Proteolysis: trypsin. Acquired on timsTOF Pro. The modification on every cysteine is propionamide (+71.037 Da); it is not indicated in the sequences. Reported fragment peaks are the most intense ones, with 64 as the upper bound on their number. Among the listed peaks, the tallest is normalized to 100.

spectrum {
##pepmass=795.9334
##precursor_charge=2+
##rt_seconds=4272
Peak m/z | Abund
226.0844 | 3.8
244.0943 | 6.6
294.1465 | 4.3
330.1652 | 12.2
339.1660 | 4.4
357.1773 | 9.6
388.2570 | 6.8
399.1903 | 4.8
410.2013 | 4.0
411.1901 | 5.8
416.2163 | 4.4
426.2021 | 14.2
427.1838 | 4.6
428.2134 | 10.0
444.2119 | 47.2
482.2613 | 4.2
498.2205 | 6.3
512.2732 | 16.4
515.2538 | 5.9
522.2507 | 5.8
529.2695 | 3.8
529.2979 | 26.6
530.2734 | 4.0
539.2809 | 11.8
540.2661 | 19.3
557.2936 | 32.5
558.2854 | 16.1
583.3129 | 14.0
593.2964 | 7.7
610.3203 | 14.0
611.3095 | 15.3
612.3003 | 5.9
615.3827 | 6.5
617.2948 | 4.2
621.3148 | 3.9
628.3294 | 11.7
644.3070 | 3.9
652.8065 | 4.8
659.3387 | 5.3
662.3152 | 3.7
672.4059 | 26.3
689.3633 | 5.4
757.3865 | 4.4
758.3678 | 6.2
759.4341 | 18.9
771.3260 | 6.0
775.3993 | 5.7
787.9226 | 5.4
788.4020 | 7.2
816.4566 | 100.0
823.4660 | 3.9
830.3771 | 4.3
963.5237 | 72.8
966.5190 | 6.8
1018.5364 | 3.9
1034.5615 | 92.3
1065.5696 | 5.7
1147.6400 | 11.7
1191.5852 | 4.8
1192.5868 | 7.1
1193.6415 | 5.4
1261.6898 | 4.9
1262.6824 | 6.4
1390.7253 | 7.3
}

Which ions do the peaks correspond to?
int. EN 244.09 | b3 330.17 | int. IEN-H2O 339.17 | int. IEN 357.18 | y3 388.26 | a4 416.22 | b4-H2O 426.20 | b4-NH3 427.18 | int. ENIA 428.21 | b4 444.21 | y10(2+) 482.26 | a5 529.30 | b5-H2O 539.28 | b5-NH3 540.27 | b5 557.29 | b6-H2O 610.32 | b6-NH3 611.31 | y6 615.38 | b6 628.33 | y7 672.41 | b7-H2O 757.39 | b7-NH3 758.37 | y8 759.43 | b7 775.40 | y9 816.46 | y10 963.52 | y11 1034.56 | y12 1147.64 | y13 1261.69 | y13 iso1 1262.68 | y14 1390.73

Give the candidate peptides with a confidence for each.
- SIENIAFGSGGGLLQK - very strong

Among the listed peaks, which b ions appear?
b3, b4, b5, b6 and b7.